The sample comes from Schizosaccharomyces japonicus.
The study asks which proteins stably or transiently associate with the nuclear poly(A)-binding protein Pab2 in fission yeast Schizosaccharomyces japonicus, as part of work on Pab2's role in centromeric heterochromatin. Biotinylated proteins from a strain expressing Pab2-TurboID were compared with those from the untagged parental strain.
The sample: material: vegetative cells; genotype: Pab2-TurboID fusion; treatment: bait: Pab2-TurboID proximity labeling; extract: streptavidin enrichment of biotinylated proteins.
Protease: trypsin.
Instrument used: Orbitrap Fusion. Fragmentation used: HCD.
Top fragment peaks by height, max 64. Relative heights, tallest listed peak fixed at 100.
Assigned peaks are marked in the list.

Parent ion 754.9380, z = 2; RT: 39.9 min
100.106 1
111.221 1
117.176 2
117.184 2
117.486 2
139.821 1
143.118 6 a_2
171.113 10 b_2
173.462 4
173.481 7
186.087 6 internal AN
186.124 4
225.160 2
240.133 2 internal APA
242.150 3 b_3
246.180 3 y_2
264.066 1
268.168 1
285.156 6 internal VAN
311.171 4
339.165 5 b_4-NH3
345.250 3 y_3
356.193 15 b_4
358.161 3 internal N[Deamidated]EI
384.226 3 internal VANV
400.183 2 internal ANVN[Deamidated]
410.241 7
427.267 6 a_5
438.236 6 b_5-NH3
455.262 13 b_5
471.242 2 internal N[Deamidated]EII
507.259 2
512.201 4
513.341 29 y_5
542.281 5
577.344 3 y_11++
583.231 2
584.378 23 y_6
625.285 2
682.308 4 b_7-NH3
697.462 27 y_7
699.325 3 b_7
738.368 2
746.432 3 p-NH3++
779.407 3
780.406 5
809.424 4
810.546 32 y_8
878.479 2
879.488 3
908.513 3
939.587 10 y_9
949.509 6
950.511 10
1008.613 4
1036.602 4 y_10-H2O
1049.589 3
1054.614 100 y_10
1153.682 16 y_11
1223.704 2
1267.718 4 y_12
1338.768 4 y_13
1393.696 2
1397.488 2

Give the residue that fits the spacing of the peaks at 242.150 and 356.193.
That is a gap of 114.043, so it matches asparagine (N) (residue mass 114.043).

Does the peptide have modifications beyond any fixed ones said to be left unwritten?
Yes. Modification list: deamidation on N6.

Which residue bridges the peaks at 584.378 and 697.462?
The residue mass of leucine or isoleucine (L/I) is 113.084, which matches the gap of 113.084.

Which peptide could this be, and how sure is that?
1. AVANVN[Deamidated]EIIAPAVVK - almost certain